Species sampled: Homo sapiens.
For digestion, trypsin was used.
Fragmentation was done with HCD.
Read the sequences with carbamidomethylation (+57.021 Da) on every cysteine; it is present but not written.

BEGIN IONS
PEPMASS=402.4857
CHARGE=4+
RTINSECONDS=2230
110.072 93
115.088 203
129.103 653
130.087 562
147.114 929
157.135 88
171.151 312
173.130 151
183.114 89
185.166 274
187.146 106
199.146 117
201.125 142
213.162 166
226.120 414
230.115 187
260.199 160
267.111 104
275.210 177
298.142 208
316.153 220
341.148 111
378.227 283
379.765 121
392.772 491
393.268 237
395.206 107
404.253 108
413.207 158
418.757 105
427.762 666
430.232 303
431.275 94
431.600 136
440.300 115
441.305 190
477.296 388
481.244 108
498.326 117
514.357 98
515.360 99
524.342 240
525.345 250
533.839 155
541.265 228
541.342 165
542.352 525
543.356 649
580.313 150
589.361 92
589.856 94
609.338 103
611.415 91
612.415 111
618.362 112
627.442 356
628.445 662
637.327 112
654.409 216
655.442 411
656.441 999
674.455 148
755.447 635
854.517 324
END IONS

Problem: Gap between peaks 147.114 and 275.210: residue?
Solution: That is a gap of 128.096, so it matches lysine (K) (residue mass 128.095).

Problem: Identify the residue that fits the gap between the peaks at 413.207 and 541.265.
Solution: The difference is 128.058, which corresponds to glutamine (Q), residue mass 128.059.

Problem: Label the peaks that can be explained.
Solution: y1 +K = 147.114, y2 +K = 275.210, y3 +E = 404.253, y6 +TLH = 755.447, y6^2+ = 378.227, y7 +V = 854.517, y7^2+ = 427.762, y8^2+ +V = 477.296, y9^2+ +L = 533.839, b2 +VT = 201.125, b3 +D = 316.153, b4 +P = 413.207, b5 +Q = 541.265, y1-H2O = 129.103, y1-NH3 = 130.087, y7-H2O^2+ = 418.757, y10-NH3^2+ = 589.361, b2-H2O = 183.114, b3-H2O = 298.142, b6-NH3 = 637.327, a2 = 173.130, int(DPQ) = 341.148, int(HEK) = 395.206, int(TLHE) = 481.244, imm H = 110.072

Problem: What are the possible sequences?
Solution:
  VTDPQLVVTLHEKK (very strong, 99%)